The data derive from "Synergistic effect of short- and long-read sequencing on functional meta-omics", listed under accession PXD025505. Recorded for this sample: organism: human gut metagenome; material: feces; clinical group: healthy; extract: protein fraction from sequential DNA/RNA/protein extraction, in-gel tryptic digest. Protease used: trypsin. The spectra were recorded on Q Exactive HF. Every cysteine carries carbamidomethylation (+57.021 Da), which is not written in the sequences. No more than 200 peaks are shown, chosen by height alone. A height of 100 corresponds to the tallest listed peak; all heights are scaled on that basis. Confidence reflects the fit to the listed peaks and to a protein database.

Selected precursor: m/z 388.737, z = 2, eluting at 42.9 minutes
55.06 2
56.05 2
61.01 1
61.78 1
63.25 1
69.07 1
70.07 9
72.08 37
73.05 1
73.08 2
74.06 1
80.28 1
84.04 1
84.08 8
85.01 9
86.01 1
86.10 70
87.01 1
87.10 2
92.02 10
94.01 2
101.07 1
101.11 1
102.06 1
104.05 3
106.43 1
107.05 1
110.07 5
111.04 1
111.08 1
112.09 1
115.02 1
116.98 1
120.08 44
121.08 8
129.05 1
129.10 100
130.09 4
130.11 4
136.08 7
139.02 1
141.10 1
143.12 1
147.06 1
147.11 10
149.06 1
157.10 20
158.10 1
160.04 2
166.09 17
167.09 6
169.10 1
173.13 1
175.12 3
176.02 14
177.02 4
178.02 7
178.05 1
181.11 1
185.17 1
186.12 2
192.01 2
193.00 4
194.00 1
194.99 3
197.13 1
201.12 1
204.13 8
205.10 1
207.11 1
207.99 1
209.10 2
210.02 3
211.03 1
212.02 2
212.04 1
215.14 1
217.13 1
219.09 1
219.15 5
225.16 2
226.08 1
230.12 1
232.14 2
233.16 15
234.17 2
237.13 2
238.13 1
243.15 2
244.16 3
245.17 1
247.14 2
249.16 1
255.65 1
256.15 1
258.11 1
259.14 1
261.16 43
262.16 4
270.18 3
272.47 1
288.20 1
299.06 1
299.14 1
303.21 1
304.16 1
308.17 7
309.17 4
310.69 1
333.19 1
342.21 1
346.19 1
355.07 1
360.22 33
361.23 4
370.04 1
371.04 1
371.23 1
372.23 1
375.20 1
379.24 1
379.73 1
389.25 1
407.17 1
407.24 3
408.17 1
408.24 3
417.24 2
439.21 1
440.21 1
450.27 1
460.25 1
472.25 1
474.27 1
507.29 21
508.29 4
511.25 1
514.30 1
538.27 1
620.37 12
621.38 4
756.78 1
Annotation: imm(V) 72.08, imm(V) isotope 73.08, imm(K-NH3) 84.08, imm(L/I) 86.10, imm(L/I) isotope 87.10, imm(K) 101.11, imm(F) 120.08, imm(F) isotope 121.08, a2+ 129.10, y1-NH3+ 130.09, a2+ isotope 130.11, y1+ 147.11, b2+ 157.10, b2+ isotope 158.10, y2-H2O+ 186.12, y2+ 204.13, internal FV-CO 219.15, y3-H2O+ 243.15, internal FV 247.14, y3+ 261.16, y3+ isotope 262.16, b3+ 270.18, internal FVG 304.16, y6++ 310.69, y4-H2O+ 342.21, y4+ 360.22, y4+ isotope 361.23, parent-H2O++ 379.73, a4+ 389.25, b4+ 417.24, y5+ 507.29, y5+ isotope 508.29, y6+ 620.37, y6+ isotope 621.38
Suggested sequence: GVLFVGGK (confidence 99%)
Intensity explained: 69%
Cleavages seen: 6 of 7
Termini: one end was not made by the enzyme
Residues whose order the peaks leave open: G1-V2